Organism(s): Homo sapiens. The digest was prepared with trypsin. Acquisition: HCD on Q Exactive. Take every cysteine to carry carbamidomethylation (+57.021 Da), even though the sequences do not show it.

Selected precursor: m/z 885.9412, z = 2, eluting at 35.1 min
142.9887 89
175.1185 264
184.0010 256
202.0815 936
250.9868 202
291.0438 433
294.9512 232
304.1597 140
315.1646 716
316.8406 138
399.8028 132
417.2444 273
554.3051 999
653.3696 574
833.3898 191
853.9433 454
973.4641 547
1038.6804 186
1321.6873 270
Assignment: SNLASM[+15.9949]EQQIVHLER
Confidence: very strong
PTMs: oxidation on M6 | Theoretical neutral mass: 1769.8730 Da | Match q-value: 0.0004 | Protein: Protein diaphanous homolog 2 (DIAPH2, O60879) | Residues: 914-928 | Observed mass: 1769.868 Da
Peaks accounted for: 554.3051 (y4), 202.0815 (b2), 315.1646 (b3), 653.3696 (y5), 853.9433 (p-CH4SO 2+), 417.2444 (y3), 1321.6873 (y11-CH4SO), 175.1185 (y1), 304.1597 (y2)